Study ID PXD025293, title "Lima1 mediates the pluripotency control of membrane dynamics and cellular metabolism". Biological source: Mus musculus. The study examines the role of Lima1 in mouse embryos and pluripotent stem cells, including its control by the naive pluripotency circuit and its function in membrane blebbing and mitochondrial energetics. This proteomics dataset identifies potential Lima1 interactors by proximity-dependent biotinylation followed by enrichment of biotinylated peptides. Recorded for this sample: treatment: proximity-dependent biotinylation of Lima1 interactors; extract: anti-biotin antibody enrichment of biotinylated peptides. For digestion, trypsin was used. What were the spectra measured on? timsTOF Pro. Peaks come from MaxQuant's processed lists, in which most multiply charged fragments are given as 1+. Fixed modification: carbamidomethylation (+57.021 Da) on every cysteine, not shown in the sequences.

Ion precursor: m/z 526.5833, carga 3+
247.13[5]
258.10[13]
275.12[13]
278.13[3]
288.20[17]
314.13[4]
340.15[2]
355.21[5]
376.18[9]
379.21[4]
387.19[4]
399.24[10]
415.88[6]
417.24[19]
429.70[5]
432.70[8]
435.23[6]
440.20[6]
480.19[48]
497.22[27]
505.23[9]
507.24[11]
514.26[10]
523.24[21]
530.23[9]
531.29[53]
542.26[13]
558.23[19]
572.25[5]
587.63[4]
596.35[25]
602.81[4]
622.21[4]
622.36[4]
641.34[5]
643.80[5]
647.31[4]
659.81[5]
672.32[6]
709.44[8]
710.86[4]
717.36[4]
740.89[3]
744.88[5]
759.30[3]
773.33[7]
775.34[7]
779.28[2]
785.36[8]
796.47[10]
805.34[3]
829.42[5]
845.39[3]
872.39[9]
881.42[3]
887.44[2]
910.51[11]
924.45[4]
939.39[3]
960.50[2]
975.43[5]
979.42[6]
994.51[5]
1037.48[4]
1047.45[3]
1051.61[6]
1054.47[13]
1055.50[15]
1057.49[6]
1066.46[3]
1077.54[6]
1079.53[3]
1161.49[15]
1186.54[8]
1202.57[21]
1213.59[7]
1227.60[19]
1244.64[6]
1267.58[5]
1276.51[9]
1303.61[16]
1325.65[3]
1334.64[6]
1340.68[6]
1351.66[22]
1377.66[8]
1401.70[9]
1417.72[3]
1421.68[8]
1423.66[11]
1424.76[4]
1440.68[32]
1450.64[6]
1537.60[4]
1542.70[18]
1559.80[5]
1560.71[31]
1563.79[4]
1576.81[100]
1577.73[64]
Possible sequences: no confident match
Precursor neutral mass: 1576.728 Da